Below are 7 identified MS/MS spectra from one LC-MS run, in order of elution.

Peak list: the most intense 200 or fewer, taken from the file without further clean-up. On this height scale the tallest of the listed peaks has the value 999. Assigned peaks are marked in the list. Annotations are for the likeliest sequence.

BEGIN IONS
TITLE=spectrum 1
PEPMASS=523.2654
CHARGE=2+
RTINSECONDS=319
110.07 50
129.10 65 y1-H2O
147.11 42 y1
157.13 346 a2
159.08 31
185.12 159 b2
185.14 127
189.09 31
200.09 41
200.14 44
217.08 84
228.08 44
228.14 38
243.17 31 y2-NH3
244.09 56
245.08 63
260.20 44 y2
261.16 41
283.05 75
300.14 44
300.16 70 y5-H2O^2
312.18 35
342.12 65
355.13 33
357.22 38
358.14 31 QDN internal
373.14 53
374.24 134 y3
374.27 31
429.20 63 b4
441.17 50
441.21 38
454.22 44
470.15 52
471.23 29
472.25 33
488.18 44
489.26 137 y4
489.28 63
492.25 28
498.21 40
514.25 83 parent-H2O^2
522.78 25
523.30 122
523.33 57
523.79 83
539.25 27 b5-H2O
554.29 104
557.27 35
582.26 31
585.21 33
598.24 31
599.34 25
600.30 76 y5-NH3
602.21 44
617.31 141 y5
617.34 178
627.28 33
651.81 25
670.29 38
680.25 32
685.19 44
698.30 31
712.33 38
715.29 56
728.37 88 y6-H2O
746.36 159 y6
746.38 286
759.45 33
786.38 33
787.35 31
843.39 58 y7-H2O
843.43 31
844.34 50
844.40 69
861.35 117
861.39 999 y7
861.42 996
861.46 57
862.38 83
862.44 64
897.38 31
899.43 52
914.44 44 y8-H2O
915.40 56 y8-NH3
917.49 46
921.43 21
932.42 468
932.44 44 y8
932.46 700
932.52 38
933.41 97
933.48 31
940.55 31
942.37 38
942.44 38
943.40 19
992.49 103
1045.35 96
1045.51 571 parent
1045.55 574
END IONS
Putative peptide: LADEQDNLK
Assignment confidence: very strong
Precursor mass error: +7.2 ppm; Observed mass: 1044.516 Da

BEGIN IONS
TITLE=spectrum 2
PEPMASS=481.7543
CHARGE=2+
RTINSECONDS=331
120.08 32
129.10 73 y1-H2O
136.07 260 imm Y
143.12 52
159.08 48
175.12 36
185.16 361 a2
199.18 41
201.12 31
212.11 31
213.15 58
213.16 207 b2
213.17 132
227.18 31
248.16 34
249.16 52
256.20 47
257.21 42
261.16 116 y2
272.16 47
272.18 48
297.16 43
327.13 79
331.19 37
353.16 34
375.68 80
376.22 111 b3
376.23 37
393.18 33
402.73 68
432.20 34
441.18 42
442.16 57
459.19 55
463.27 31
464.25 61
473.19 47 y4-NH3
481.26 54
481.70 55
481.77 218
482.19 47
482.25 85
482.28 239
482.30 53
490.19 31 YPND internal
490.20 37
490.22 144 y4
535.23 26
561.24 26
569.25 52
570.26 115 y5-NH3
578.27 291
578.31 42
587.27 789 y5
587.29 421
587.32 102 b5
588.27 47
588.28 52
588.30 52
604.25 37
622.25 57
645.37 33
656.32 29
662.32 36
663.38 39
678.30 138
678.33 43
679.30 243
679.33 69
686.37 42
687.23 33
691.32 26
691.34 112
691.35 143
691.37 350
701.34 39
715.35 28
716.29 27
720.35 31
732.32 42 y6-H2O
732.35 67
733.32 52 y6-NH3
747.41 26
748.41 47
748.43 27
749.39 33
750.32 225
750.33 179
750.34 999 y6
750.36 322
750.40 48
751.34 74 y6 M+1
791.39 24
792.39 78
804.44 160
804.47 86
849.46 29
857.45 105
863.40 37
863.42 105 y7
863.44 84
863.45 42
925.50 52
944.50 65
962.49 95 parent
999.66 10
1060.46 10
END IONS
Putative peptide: VLYPNDNK
Assignment confidence: very strong
Precursor mass error: +7.4 ppm; Observed mass: 961.494 Da

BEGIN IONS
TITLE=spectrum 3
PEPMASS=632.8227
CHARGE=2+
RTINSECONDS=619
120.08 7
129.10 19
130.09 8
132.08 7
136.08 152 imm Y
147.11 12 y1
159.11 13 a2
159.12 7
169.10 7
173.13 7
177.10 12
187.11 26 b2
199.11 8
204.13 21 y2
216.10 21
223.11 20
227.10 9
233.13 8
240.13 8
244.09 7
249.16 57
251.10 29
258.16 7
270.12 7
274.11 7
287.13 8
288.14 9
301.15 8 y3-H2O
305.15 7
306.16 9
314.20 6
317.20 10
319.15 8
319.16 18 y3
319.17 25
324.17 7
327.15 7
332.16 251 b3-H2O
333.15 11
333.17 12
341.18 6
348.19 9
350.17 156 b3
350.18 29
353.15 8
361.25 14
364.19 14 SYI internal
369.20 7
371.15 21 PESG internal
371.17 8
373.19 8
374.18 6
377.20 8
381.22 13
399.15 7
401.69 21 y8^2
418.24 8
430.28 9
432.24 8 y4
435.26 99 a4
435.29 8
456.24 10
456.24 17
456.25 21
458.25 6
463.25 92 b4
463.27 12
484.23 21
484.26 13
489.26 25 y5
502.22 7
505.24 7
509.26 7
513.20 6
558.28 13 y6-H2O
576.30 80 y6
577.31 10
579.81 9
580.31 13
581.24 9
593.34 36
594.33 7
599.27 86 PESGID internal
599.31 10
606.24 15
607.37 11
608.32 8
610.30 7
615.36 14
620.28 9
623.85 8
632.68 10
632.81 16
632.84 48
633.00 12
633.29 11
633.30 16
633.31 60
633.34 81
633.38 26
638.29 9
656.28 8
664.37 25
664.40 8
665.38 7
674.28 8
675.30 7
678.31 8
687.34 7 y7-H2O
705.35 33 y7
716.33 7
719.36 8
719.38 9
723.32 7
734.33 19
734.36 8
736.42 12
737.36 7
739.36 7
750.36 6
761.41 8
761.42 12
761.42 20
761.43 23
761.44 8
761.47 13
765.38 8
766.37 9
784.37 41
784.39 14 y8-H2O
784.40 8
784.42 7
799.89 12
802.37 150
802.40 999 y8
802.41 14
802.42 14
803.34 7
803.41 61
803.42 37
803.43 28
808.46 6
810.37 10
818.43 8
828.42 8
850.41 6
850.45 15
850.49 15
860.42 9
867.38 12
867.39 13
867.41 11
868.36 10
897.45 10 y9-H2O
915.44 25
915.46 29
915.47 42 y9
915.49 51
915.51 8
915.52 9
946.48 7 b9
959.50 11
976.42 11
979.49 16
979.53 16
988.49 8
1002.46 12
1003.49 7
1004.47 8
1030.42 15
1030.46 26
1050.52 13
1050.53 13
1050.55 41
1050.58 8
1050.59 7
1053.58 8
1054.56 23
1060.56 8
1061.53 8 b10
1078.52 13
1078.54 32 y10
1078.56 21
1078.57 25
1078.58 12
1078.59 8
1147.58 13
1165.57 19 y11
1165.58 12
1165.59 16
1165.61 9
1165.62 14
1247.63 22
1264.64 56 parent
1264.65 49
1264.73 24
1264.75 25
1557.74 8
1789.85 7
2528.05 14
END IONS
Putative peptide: VSYIPESGIDGK
Assignment confidence: very strong
Precursor mass error: -3.0 ppm; Observed mass: 1263.631 Da

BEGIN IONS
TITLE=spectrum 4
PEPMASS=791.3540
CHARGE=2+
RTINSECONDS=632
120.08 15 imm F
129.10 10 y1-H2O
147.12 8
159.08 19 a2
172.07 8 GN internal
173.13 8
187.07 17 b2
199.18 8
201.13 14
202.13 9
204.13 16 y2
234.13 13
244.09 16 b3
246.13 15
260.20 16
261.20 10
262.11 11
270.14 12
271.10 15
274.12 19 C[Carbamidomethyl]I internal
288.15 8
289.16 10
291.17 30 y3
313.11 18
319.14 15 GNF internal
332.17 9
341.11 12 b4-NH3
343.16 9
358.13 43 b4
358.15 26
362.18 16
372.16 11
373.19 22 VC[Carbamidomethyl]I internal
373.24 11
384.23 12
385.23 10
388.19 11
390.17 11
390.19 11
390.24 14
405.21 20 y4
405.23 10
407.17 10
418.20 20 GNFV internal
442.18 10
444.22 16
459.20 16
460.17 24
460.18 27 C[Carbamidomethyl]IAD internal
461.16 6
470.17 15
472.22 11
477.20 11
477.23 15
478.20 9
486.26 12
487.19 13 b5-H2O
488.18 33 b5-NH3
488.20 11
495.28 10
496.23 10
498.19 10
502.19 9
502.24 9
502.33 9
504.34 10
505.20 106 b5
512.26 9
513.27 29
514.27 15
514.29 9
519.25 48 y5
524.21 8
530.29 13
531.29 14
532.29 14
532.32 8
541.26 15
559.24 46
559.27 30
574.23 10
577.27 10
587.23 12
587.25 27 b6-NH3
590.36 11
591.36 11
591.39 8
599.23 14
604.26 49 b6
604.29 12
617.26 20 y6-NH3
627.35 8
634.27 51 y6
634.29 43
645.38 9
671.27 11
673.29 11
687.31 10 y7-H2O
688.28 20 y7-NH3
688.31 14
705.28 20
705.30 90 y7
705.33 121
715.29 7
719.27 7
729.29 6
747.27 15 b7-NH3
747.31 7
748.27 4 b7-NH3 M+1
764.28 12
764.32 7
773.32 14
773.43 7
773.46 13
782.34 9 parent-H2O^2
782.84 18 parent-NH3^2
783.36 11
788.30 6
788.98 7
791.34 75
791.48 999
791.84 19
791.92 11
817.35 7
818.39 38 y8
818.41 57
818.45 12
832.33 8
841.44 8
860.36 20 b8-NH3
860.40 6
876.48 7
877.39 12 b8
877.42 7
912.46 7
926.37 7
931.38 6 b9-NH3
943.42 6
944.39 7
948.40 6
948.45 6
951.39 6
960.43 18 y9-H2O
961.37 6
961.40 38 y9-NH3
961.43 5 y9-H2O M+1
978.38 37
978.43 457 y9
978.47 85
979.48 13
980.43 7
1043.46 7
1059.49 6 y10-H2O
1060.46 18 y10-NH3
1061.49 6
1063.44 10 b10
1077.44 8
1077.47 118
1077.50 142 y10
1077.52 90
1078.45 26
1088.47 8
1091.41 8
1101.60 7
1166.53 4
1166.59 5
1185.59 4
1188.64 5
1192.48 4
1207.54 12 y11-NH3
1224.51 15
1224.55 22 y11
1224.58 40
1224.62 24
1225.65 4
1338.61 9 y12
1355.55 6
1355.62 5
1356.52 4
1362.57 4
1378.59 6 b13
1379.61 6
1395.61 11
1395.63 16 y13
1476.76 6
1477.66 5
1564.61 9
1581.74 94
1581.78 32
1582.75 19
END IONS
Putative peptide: DAGNFVC[Carbamidomethyl]IADNNSGK
Assignment confidence: very strong
Precursor mass error: +2.9 ppm; From protein: Ig-like domain-containing protein (A0A0K0E5A6); Observed mass: 1580.693 Da

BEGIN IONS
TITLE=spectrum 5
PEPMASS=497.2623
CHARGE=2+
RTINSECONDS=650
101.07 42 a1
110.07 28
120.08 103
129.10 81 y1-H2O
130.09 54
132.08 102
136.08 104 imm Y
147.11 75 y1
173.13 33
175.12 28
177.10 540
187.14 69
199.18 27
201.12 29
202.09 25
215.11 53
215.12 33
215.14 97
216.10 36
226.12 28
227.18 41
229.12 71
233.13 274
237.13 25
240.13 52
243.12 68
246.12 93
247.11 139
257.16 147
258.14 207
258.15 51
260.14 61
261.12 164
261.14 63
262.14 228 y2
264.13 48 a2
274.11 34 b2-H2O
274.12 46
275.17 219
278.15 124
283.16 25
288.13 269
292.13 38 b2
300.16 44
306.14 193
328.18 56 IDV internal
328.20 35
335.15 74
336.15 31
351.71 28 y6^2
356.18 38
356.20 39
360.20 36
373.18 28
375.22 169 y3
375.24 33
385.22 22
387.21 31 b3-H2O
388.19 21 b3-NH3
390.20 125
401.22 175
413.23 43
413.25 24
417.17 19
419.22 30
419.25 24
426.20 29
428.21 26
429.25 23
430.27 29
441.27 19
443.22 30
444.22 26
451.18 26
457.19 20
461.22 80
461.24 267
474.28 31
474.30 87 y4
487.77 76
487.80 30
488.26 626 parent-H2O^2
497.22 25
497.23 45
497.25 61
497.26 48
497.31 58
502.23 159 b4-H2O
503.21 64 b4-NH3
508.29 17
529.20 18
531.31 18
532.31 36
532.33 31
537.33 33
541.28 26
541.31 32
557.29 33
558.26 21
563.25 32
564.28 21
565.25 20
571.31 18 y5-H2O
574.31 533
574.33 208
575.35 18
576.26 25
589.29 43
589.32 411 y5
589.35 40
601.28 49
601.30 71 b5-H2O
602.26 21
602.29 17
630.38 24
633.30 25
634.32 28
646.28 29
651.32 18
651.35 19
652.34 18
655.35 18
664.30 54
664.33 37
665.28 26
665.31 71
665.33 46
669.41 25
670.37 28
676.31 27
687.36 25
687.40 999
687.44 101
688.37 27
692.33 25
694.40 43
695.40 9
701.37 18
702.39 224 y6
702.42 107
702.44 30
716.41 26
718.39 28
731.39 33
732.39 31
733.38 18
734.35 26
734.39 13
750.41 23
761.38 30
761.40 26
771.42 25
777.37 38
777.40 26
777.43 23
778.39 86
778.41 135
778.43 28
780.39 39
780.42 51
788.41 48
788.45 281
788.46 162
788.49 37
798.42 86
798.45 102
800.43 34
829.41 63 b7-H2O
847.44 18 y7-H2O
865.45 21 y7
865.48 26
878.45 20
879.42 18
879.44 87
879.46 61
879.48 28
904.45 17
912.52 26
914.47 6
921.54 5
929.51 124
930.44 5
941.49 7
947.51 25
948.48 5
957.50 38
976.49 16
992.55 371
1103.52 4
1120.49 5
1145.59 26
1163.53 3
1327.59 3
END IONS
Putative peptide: QYIDVLDK
Assignment confidence: strong
Precursor mass error: -7.9 ppm; Observed mass: 992.510 Da

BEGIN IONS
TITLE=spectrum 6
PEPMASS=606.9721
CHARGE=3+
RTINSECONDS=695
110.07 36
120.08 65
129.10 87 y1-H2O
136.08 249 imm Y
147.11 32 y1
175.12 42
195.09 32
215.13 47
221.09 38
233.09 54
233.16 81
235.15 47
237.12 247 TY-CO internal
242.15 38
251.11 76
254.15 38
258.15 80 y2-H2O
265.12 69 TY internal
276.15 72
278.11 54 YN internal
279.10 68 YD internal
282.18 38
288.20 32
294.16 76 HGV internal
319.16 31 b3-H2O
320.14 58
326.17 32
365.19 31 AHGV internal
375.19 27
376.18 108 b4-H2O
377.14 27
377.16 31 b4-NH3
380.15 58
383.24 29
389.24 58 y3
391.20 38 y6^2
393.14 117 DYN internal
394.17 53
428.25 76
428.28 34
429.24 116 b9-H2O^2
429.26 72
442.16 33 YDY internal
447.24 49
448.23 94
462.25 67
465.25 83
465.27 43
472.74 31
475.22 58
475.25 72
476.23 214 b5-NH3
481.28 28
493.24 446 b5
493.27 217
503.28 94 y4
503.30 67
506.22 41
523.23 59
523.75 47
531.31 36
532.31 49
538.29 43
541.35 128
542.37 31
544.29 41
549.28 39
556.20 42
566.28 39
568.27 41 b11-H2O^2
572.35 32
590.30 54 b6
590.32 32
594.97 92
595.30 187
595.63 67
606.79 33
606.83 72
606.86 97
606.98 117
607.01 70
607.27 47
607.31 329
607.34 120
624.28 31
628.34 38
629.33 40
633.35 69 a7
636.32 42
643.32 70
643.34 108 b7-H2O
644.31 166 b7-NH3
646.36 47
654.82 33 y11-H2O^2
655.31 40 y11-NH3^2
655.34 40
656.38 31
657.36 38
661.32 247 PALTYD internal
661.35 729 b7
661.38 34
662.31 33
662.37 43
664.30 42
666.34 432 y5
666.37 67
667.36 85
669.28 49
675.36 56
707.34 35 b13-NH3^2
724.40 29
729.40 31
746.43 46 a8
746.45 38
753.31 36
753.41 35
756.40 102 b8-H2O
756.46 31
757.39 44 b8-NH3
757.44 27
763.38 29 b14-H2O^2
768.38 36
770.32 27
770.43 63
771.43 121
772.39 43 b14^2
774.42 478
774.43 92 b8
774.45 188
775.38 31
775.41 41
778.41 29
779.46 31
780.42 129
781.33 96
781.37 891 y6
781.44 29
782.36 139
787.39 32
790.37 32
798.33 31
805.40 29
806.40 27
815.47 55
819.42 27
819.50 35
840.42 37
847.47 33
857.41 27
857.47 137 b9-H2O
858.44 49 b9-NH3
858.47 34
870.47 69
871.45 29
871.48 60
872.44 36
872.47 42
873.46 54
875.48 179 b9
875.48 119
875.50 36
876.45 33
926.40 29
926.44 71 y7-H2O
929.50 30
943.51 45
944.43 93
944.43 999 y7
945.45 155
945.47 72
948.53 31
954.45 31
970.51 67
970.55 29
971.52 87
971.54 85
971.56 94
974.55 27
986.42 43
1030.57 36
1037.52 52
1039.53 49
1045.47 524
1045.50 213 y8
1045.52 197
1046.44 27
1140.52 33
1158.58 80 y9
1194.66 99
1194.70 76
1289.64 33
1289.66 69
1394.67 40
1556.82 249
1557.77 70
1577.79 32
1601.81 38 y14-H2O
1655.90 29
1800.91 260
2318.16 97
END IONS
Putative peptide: QAHGVPALTYDYNLEK
Assignment confidence: very strong
Precursor mass error: -0.2 ppm; Observed mass: 1817.894 Da

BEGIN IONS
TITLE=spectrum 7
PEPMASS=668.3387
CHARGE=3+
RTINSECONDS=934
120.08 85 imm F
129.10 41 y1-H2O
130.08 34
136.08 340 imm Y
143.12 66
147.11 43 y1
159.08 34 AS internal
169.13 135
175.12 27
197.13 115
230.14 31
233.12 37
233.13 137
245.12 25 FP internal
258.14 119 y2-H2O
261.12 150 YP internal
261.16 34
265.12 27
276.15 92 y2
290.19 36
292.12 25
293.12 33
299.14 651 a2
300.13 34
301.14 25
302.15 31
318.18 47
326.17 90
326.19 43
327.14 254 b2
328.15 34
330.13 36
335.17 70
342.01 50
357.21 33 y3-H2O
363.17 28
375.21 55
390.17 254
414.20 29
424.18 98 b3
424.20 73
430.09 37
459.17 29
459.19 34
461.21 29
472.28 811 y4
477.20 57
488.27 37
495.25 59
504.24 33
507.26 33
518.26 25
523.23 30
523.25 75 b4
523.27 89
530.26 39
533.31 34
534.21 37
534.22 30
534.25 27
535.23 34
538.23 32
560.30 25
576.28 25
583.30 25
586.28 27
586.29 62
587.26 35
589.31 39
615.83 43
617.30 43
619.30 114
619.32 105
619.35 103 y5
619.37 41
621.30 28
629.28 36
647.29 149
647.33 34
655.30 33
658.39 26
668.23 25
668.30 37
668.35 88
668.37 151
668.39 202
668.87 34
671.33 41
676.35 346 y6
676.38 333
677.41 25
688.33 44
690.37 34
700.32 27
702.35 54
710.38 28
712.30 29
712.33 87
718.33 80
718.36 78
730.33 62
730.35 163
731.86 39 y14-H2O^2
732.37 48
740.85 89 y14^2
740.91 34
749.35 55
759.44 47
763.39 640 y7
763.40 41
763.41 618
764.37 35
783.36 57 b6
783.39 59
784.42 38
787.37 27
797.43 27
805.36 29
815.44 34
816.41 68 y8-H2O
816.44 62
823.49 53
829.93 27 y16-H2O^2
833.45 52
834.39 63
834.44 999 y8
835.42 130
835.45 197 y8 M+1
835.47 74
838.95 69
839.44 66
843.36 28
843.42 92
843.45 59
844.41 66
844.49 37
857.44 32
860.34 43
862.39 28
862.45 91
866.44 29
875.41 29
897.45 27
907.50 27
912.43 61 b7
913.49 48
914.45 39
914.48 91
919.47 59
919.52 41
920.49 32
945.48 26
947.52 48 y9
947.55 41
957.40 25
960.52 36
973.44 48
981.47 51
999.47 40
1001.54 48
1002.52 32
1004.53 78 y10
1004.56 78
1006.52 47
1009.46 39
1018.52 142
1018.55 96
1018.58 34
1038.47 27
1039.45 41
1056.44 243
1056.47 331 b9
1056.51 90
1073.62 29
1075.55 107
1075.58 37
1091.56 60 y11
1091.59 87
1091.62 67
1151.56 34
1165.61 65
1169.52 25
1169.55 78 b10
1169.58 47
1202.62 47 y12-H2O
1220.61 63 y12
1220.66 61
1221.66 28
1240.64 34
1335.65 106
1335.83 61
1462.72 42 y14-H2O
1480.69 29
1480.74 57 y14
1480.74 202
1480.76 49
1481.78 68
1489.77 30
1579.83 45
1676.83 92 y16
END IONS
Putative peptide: YYPVPYESGIASGFPVEK
Assignment confidence: very strong
Precursor mass error: +10.9 ppm; Observed mass: 2001.994 Da

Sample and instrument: This sample is of Strongyloides stercoralis origin. Conditions of this sample: material: infective third-stage larvae (iL3); time: 3 days agar plate culture; extract: RapiGest SF in TEAB lysate, tryptic digest. Cleaved with trypsin. The data come from TripleTOF 5600.